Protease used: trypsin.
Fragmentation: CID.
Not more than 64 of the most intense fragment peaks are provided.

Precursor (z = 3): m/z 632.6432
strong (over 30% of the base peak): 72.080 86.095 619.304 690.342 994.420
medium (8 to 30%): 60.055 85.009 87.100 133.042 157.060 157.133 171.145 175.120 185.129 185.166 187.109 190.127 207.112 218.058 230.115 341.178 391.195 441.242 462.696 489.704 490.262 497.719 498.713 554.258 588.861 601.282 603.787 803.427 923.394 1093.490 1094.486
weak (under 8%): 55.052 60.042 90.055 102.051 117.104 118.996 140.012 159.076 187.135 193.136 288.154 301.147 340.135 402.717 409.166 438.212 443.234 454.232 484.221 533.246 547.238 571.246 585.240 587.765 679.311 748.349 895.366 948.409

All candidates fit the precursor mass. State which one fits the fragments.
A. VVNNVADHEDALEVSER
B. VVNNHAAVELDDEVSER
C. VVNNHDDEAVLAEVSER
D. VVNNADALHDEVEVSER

Answer: C
Matched b and y ions by option: 6 for A, 4 for B, 12 for C and 4 for D.

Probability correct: 0.99
What each peak is: {"y(1)": 175.12, "y(3)": 391.20, "y(4)": 490.26, "y(5)": 619.30, "y(6)": 690.34, "y(7)": 803.43, "b(6)": 679.31, "b(8)": 923.39, "b(9)": 994.42, "b(9)^2": 497.72, "b(10)": 1093.49, "b(11)^2": 603.79, "y(5)-H2O": 601.28, "y(5)-H2O^2": 301.15, "y(8)-NH3^2": 443.23, "internal-LA-CO": 157.13, "internal-LA": 185.13, "internal-VS": 187.11, "V immonium": 72.08, "L/I immonium": 86.10, "L/I immonium M+1": 87.10}